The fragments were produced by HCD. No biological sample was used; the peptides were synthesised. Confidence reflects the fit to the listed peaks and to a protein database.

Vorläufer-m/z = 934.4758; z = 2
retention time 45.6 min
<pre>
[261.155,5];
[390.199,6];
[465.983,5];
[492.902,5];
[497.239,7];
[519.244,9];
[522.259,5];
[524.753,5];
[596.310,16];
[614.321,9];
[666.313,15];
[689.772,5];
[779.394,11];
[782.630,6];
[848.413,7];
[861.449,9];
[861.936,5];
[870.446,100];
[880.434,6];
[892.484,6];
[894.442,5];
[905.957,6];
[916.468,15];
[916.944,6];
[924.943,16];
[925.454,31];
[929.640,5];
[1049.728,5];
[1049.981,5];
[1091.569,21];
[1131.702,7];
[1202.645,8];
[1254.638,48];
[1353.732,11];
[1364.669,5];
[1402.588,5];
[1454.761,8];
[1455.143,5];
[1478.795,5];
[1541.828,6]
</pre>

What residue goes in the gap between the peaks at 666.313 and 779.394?
The gap is 113.081, which matches leucine or isoleucine (L/I), residue mass 113.084.

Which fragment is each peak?
261.155	y2
390.199	y3
497.239	b6-H2O
519.244	y4
596.310	b7-H2O
614.321	b7
666.313	y5
779.394	y6
848.413	b9
861.449	y15-H2O++
861.936	y15-NH3++
870.446	y15++
892.484	y7
905.957	y16++
925.454	precursor-H2O++
1091.569	y9
1202.645	b12
1254.638	y10
1454.761	y12

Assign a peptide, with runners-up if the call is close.
GAPTSTVYAQILFEENK 99%

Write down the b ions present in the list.
b7, b9 and b12.

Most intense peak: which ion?
m/z 870.446 = y15++; the last 15 residues (PTSTVYAQILFEENK), charge 2+.